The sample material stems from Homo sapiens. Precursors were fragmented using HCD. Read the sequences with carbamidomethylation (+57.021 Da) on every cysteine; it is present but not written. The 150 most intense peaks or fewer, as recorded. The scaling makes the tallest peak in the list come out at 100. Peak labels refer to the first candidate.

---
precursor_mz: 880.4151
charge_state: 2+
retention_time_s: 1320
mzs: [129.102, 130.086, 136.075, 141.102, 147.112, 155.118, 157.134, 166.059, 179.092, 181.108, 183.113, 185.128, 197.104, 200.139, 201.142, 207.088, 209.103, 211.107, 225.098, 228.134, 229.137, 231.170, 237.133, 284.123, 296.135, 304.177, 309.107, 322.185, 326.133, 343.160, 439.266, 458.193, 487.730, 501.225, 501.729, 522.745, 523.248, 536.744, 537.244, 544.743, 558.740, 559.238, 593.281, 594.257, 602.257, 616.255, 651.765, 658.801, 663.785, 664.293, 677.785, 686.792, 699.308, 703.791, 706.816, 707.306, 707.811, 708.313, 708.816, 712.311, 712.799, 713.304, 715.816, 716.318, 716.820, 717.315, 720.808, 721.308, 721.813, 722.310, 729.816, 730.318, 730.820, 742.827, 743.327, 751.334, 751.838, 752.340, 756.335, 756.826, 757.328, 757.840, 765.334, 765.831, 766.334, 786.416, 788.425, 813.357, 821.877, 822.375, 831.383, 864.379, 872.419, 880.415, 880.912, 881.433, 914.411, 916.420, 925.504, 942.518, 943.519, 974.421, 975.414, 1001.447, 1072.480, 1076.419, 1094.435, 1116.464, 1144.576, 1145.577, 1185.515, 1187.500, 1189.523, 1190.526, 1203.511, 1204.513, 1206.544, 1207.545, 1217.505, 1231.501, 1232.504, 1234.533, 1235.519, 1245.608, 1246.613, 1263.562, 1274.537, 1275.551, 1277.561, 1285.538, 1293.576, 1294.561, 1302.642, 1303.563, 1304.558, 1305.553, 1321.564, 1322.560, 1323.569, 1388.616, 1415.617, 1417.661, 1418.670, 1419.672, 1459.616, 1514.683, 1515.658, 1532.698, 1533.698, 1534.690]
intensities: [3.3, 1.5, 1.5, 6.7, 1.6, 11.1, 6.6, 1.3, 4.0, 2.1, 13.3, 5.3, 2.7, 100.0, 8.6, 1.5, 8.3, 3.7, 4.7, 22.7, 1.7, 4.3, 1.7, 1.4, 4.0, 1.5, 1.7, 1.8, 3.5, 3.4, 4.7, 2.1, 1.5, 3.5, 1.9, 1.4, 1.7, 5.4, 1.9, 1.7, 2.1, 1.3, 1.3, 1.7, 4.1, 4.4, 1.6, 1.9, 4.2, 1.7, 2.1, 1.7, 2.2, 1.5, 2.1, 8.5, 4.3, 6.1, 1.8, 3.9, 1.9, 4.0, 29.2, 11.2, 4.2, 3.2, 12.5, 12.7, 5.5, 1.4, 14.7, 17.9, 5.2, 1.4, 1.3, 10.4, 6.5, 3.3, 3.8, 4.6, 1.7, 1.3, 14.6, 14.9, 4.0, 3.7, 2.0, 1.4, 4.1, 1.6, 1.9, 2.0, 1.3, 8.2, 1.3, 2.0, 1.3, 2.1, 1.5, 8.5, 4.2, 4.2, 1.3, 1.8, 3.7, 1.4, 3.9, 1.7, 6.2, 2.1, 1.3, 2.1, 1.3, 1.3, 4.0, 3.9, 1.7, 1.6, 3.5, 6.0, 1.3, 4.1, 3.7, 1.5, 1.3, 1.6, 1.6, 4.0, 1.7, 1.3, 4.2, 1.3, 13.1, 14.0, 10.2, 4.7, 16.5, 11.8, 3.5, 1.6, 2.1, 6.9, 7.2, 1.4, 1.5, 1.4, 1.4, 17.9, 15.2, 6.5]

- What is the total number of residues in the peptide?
  Residue count: 16.

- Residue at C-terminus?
  Valine, written V.

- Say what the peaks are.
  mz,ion
136.075,immonium Y
157.134,int AL-CO
181.108,int HA-CO
185.128,int AL
197.104,int SH-CO
200.139,a2
201.142,a2 M+1
207.088,int SH-H2O
209.103,int HA
211.107,b2-NH3
225.098,int SH
228.134,b2
229.137,b2 M+1
231.170,y2
296.135,int SHA
322.185,int HAL
326.133,b3-NH3
343.160,b3
439.266,y4
458.193,b4
616.255,b6
720.808,b13-H2O++
721.308,b13-NH3++
721.813,b13-NH3++ M+1
722.310,b13-NH3++ M+2
729.816,b13++
730.318,b13++ M+1
730.820,b13++ M+2
756.335,b14-H2O++
756.826,b14-NH3++
757.328,b14-NH3++ M+1
757.840,y14-H2O++
765.334,b14++
765.831,b14++ M+1
766.334,b14++ M+2
786.416,y7
813.357,b15-NH3++
821.877,b15++
822.375,b15++ M+1
880.415,prec++
880.912,prec++ M+1
942.518,y8
943.519,y8 M+1
974.421,b9
1144.576,y10
1145.577,y10 M+1
1206.544,a11
1207.545,a11 M+1
1217.505,b11-NH3
1234.533,b11
1245.608,y11
1246.613,y11 M+1
1293.576,a12
1302.642,y12
1303.563,b12-H2O
1304.558,b12-H2O M+1
1305.553,b12-H2O M+2
1321.564,b12
1322.560,b12 M+1
1323.569,b12 M+2
1417.661,y13
1418.670,y13 M+1
1419.672,y13 M+2
1514.683,y14-H2O
1515.658,y14-NH3
1532.698,y14
1533.698,y14 M+1
1534.690,y14 M+2

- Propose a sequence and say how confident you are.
  NIDDGTSDRPYSHALV 0.99

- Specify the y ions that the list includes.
  y2, y4, y7, y8, y10, y11, y12, y13 and y14.

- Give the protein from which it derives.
  Large ribosomal subunit protein eL27 (RPL27, P61353), residues 28 to 43.

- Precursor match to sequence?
  Since the calculated m/z is 880.4159, the error works out to -0.9 ppm.

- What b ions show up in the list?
  b2, b3, b4, b6, b9, b11, b12, b13, b14 and b15.